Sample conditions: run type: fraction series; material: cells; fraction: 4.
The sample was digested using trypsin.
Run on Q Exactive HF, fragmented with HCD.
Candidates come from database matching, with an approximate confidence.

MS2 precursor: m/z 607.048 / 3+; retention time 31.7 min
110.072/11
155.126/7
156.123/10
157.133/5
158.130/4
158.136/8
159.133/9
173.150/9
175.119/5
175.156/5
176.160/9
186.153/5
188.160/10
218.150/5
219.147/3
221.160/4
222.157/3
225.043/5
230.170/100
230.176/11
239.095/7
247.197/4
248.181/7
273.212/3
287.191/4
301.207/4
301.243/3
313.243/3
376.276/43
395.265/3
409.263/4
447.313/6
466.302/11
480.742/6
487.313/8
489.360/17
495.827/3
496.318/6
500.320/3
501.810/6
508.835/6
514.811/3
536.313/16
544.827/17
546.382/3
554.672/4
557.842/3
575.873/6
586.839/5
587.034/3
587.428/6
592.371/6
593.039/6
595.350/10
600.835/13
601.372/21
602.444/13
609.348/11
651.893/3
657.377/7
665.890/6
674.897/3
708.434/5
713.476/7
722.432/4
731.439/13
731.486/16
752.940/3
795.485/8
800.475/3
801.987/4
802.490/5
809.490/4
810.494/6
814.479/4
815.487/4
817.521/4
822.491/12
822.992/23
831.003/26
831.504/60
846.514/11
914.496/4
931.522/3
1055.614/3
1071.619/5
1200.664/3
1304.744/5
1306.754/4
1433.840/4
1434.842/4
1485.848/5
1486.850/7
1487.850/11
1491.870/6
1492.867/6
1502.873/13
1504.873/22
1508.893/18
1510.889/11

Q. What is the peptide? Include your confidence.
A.
- [TMT6plex]-K[TMT6plex]TERDELLK[TMT6plex] | 99%

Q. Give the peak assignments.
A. {"230.170": "cleaved tag", "376.276": "y1", "409.263": "b3 2+", "487.313": "b4 2+", "489.360": "y2", "501.810": "y6 2+", "536.313": "b5-NH3 2+", "544.827": "b5 2+", "587.428": "b1", "600.835": "b6-NH3 2+", "601.372": "parent-NH3 3+", "602.444": "y3", "609.348": "b6 2+", "657.377": "b7-NH3 2+", "665.890": "b7 2+", "713.476": "y4-H2O", "722.432": "b8 2+", "731.486": "y4", "817.521": "b3", "846.514": "y5", "1071.619": "b5-NH3", "1200.664": "b6-NH3"}

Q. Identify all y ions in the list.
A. y1, y2, y3, y4, y5 and y6.

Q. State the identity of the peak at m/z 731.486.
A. At m/z 731.486: y4, corresponding to the last 4 residues (ELLK), charge 1+.

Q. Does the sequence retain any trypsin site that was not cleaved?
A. 2 left uncut: after K1 and R4.

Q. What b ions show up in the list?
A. b1, b3, b4, b5, b6, b7 and b8.